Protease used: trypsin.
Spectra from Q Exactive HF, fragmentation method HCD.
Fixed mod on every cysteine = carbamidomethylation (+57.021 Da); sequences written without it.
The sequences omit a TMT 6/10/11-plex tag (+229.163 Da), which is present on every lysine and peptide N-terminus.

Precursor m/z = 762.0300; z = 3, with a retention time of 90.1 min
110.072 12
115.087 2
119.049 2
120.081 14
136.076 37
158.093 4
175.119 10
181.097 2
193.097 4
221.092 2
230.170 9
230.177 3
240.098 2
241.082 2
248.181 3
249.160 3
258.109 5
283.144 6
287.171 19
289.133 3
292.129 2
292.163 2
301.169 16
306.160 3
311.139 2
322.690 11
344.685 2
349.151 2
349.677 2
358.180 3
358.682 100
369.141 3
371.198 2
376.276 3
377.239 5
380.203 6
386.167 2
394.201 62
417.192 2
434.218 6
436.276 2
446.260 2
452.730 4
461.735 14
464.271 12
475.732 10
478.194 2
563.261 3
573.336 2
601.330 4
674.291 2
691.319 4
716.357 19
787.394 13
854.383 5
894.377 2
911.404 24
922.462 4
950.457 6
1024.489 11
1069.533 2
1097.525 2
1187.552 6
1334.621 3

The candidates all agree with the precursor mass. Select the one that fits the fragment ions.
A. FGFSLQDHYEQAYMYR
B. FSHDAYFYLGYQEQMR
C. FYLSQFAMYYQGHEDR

Candidate B.

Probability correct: 99%
Peak labels: 110.07 immonium H; 120.08 immonium F; 136.08 immonium Y; 158.09 y1-NH3; 175.12 y1; 193.10 int. GY-CO; 221.09 int. GY; 230.17 cleaved tag; 240.10 int. QE-H2O; 258.11 int. QE; 283.14 int. YF-CO; 289.13 y2-NH3; 292.13 int. YQ; 292.16 b3-H2O++; 301.17 b3++; 306.16 y2; 311.14 int. YF; 349.15 int. GYQ; 349.68 b4-H2O++; 358.68 b4++; 377.24 b1; 386.17 int. QEQ; 394.20 b5++; 417.19 y3-NH3; 434.22 y3; 436.28 a2; 446.26 b2-H2O; 464.27 b2; 475.73 b6++; 478.19 int. GYQE; 563.26 y4; 573.34 a3; 601.33 b3; 674.29 y5-NH3; 691.32 y5; 716.36 b4; 787.39 b5; 854.38 y6; 894.38 y7-NH3; 911.40 y7; 922.46 a6; 950.46 b6; 1024.49 y8; 1069.53 a7; 1097.53 b7; 1187.55 y9; 1334.62 y10